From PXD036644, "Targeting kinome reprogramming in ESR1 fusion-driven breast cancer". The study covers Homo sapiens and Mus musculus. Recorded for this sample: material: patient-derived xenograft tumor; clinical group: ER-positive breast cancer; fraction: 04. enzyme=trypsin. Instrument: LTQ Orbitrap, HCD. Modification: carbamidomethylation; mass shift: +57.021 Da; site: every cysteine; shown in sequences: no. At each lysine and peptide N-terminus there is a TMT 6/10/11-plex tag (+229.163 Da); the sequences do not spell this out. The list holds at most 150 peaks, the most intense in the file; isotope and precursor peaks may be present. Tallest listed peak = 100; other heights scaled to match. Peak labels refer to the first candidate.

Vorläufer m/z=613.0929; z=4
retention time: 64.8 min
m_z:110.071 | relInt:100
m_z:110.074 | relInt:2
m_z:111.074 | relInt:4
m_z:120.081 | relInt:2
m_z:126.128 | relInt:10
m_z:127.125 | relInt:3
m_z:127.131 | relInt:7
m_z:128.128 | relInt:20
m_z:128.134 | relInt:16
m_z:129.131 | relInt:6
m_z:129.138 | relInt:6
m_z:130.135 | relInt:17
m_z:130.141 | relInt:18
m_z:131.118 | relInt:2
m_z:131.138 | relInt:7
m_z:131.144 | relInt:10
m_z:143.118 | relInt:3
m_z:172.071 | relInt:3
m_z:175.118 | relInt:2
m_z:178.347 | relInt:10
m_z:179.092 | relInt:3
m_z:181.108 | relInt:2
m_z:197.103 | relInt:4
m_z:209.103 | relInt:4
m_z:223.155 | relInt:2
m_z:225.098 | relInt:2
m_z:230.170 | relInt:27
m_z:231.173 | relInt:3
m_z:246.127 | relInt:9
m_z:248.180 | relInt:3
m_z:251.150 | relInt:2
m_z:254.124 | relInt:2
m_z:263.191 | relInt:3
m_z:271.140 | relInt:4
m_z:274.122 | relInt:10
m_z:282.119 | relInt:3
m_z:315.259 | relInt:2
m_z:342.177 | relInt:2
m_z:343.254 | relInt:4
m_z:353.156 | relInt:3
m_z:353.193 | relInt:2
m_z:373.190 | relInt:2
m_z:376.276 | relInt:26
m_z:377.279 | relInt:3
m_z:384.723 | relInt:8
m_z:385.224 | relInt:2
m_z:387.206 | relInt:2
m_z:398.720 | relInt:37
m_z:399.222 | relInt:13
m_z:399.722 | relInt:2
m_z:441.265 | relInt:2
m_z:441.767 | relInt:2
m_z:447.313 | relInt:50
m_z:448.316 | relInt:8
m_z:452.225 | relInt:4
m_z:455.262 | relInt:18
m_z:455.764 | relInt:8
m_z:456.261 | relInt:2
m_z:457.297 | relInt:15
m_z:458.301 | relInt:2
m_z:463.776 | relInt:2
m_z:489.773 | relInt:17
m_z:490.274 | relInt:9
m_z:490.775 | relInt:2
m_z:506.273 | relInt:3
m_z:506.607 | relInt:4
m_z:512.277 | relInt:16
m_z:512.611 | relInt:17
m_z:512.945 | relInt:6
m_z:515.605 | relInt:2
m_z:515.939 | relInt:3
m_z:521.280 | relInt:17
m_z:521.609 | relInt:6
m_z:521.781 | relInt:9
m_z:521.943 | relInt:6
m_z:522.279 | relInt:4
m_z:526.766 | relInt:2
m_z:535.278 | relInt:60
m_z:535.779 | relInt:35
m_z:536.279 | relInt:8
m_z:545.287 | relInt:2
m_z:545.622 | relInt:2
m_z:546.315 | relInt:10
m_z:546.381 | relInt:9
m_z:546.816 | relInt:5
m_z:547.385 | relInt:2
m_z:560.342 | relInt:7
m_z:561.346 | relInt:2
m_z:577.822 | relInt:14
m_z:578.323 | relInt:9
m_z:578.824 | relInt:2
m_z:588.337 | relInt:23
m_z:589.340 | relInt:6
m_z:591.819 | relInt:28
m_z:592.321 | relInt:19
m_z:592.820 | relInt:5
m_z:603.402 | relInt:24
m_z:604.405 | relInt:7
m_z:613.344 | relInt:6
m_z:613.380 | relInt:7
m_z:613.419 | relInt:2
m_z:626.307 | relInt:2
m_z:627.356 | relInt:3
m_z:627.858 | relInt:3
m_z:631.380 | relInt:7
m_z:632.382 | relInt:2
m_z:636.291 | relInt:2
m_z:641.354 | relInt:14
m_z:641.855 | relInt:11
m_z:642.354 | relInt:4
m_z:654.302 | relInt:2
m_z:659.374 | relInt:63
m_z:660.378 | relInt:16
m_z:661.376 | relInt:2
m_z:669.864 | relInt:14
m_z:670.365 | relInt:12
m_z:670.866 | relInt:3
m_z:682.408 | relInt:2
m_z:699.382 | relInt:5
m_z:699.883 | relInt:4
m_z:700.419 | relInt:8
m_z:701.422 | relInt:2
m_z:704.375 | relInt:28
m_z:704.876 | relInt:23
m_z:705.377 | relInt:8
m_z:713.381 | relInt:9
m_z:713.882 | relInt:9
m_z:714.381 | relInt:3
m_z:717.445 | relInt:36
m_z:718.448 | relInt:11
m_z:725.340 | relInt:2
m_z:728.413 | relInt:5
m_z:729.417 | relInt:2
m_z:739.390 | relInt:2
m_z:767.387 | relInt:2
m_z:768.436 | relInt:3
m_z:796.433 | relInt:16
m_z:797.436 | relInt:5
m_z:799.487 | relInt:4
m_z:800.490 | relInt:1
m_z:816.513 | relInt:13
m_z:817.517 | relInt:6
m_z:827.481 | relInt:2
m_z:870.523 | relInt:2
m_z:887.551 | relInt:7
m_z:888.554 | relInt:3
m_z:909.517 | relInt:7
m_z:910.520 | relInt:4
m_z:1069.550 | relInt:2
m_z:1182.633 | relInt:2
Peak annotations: 376.276: y1, 447.313: y2, 546.381: y3, 603.402: y4, 717.445: y5, 816.513: y6, 887.551: y7, 343.254: b1, 457.297: b2, 588.337: b3, 659.374: b4, 796.433: b5, 398.720: b5^2, 909.517: b6, 455.262: b6^2, 1069.550: b7, 535.278: b7^2, 1182.633: b8, 591.819: b8^2, 641.354: b9^2, 669.864: b10^2, 713.381: b11^2, 545.287: b13^3, 700.419: y5-NH3, 799.487: y6-NH3, 870.523: y7-NH3, 526.766: b7-NH3^2, 704.375: b11-H2O^2, 315.259: a1, 560.342: a3, 631.380: a4, 768.436: a5, 172.071: NG internal, 181.108: AH-CO internal, 197.103: SH-CO internal, 209.103: AH internal, 223.155: HL-CO internal, 225.098: SH internal, 246.127: LC-CO internal, 251.150: HL internal, 271.140: VNG internal, 274.122: LC internal, 282.119: GSH internal, 342.177: AVNG internal, 353.156: GSHA internal, 373.190: CIV internal, 387.206: LCI internal, 110.071: immonium H, 230.170: whole tag, 126.128: tag reporter, 127.125: tag reporter, 127.131: tag reporter, 128.128: tag reporter, 128.134: tag reporter, 129.131: tag reporter, 129.138: tag reporter, 130.135: tag reporter, 130.141: tag reporter, 131.138: tag reporter, 131.144: tag reporter, 111.074: immonium H 13C, 231.173: whole tag 13C, 377.279: y1 13C, 399.222: b5^2 13C, 399.722: b5^2 13C2, 448.316: y2 13C, 455.764: b6^2 13C, 456.261: b6^2 13C2, 458.301: b2 13C, 535.779: b7^2 13C, 536.279: b7^2 13C2, 545.622: b13^3 13C, 547.385: y3 13C, 561.346: a3 13C, 589.340: b3 13C, 592.321: b8^2 13C, 592.820: b8^2 13C2, 604.405: y4 13C, 632.382: a4 13C, 641.855: b9^2 13C, 642.354: b9^2 13C2, 660.378: b4 13C, 661.376: b4 13C2, 670.365: b10^2 13C, 670.866: b10^2 13C2, 701.422: y5-NH3 13C, 704.876: b11-H2O^2 13C, 705.377: b11-H2O^2 13C2, 713.882: b11^2 13C, 714.381: b11^2 13C2, 718.448: y5 13C, 797.436: b5 13C, 800.490: y6-NH3 13C, 817.517: y6 13C, 888.554: y7 13C, 910.520: b6 13C
Peptide: INMAHLCIVGSHAVNGVAK
Conf.: 99%
Modified residues: only the fixed ones; Calculated mass: 2448.3499 Da; Precursor mass error: -3.0 ppm; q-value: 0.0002